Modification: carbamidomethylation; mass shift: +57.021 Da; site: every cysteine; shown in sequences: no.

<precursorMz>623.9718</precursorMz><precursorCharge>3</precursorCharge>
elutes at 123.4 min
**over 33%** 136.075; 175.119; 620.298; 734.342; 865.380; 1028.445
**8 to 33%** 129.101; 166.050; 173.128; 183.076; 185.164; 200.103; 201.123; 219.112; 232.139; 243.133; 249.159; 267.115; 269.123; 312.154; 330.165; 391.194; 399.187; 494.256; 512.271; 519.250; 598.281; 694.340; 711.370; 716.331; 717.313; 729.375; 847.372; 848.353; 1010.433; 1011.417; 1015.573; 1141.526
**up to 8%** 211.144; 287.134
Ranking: {"AQSLESLIYMNTQTDR": "99%"}
Modifications: none
Chemical formula: C78H128N22O29S
Error: -0.1 ppm
Matched intensity: 85%
Cleavages seen: 10 of 15
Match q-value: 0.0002
Protein's organism: Mus musculus
Stretches of unproven order: A1-Q2, L4-L7, T14-D15
Annotated peaks:
136.075  Y immonium
734.342  y6
1028.445  y8
865.380  y7
175.119  y1
620.298  y5
1011.417  y8-NH3
519.250  y4
183.076  b2-NH3
200.103  b2
717.313  y6-NH3
201.123  int SL
312.154  int SLE-H2O
848.353  y7-NH3
173.128  int SL-CO
391.194  y3
1010.433  y8-H2O
330.165  int SLE
1141.526  y9
711.370  b7-H2O
716.331  y6-H2O
243.133  int LE
847.372  y7-H2O
269.123  b3-H2O
729.375  b7
598.281  b6-H2O
287.134  b3

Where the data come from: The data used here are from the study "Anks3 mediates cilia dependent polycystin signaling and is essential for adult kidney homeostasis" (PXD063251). Taxonomy: Mus musculus. The sample: strain: Pkd1 flox/flox; Pax8rtTA; TetOCre; material: primary kidney cell culture; extract: anti-Anks3 immunoprecipitate, 75 kDa gel band. Cleavage enzyme: trypsin. Acquisition was done on Q Exactive Plus.